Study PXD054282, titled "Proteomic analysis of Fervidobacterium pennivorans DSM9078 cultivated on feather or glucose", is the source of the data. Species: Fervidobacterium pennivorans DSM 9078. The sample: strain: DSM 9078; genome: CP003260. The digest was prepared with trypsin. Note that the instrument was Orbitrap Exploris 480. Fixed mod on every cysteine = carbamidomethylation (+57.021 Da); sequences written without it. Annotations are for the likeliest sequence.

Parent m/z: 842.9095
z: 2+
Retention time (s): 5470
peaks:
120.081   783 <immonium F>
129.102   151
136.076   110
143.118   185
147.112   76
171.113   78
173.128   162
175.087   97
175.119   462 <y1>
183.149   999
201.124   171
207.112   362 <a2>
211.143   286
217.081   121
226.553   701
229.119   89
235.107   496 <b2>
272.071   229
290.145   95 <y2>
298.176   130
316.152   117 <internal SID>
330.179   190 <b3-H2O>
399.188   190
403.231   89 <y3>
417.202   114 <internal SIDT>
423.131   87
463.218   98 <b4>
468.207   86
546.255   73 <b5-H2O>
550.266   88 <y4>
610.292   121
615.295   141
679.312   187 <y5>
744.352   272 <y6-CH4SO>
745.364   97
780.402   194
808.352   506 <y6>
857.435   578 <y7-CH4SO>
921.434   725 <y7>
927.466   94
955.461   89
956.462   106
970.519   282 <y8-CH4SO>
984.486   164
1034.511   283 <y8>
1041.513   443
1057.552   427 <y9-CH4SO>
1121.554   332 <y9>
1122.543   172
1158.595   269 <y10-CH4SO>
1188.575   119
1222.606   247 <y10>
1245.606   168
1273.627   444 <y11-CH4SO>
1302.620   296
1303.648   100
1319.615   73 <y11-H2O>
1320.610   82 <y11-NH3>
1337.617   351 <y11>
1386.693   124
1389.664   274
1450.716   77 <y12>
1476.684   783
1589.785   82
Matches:
* FSIDTSILEEM[+15.9949]LDR (99%)
Modified residues: oxidation on M11
Elemental formula: C72H117N17O27S
Mass error: +1.1 ppm
Backbone bonds with an ion: 12 of 13
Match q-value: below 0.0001
From protein: Beta sliding clamp (Ferpe_1608, H9UDS4)
Residues: 129-142
Taxon: Fervidobacterium pennivorans
Neutral mass: 1683.804 Da
Order taken from the database: F1-S2